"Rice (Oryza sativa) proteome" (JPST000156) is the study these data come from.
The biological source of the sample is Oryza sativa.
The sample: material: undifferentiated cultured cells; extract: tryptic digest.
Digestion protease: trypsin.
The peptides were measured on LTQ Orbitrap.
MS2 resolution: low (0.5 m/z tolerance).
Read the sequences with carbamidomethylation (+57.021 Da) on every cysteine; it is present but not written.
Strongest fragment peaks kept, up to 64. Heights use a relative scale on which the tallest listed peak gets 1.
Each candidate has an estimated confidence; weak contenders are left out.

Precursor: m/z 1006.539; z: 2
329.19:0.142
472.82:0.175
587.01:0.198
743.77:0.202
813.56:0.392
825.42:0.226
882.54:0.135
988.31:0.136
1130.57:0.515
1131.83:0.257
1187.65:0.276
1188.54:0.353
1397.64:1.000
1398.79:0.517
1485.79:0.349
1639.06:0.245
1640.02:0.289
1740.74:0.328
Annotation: 813.56 (y7+); 1130.57 (y10+); 1187.65 (y11+); 1397.64 (y13+); 825.42 (b8+); 882.54 (b9+); 1640.02 (b16+); 1740.74 (b17+); 587.01 (y5+ or a6+); 1398.79 (y13+ M+1)
Leading candidate: GLDEISPLGPGYILDVTPR (0.90)
Mods: none; Monoisotopic mass: 2011.0626 Da; Cleavages seen: 6 of 18; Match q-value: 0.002; Measured neutral mass: 2011.063 Da